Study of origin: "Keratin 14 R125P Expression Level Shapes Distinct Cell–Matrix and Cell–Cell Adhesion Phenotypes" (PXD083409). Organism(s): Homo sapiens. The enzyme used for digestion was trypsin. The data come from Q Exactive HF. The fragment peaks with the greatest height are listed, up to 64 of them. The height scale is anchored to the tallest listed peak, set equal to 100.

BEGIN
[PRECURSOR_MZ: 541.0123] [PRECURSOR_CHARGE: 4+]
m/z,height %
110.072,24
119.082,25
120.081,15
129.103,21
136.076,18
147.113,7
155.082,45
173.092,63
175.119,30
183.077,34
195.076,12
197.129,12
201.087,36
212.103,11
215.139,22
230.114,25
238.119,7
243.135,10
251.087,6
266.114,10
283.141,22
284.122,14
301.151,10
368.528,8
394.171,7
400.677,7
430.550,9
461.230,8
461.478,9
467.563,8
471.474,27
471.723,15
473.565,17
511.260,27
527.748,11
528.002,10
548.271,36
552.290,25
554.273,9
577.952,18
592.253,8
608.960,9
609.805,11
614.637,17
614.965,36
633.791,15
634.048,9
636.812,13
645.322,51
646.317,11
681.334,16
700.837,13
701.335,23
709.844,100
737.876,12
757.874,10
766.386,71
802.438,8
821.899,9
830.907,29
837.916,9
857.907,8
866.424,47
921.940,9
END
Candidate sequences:
1. EATQAEIEADRSYQH[Carbamidomethyl]SLR (prob. 0.65)
Peak identities: 110.07 [H immonium], 136.08 [Y immonium], 173.09 [a2], 175.12 [y1], 183.08 [b2-H2O], 201.09 [b2], 212.10 [int. TQ-H2O], 215.14 [int. EI-CO], 230.11 [int. TQ], 243.14 [int. EI], 283.14 [int. ATQ-H2O], 284.12 [b3-H2O], 301.15 [int. ATQ], 368.53 [y8+++], 430.55 [y10+++], 473.57 [y11+++], 511.26 [y12+++], 552.29 [y8++], 554.27 [y13+++], 577.95 [y14+++], 609.81 [y9++], 636.81 [y10-NH3++], 645.32 [y10++], 700.84 [y11-H2O++], 701.34 [y11-NH3++], 709.84 [y11++], 757.87 [y12-NH3++], 766.39 [y12++], 821.90 [y13-H2O++], 830.91 [y13++], 857.91 [y14-NH3++], 866.42 [y14++], 921.94 [y15-NH3++]